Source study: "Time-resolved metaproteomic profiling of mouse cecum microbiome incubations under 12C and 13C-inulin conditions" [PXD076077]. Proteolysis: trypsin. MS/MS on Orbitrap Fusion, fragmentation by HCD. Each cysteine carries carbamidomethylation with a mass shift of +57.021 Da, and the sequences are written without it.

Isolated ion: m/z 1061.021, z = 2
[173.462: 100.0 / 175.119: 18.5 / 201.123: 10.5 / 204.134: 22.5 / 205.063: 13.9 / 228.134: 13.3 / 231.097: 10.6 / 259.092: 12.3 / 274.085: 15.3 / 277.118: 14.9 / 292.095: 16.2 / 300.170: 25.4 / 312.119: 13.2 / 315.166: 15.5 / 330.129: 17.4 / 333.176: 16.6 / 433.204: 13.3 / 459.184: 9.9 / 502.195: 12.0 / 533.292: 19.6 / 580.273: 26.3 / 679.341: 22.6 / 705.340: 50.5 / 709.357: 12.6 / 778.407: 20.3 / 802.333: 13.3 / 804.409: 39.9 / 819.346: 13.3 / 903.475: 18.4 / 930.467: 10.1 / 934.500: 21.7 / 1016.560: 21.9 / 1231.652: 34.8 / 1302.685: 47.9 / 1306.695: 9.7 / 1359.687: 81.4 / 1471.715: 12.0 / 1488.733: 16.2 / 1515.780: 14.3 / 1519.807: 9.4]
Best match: EEAFENVASQLVVGDTVEGK
Match confidence: 0.99
Matched intensity: 44%; Bonds covered: 11 of 19; Neutral mass: 2120.027 Da; Residues whose order the peaks leave open: F4-V7, S9-Q10, G14-D15, T16-V17, G19-K20
Ion assignments: y2 +GK (204.134), y3 +E (333.176), y5 +TV (533.292), y7 +GD (705.340), y8 +V (804.409), y9 +V (903.475), y10 +L (1016.560), y12 +SQ (1231.652), y13 +A (1302.685), b2 +EE (259.092), b3 +A (330.129), b7 (819.346), y3-H2O (315.166), b3-H2O (312.119), b4-H2O (459.184), a2 (231.097), int TV (201.123), int FE (277.118)
Another precursor seems to contribute: GM(ox)SLNLEPDNVGVVVFGNDK/2 at m/z 1060.52, with b2 (205.063), b3 (292.095), y4 (433.204), y5 (580.273), y6 (679.341), y7 (778.407), y9 (934.500), y13 (1359.687), y14 (1488.733)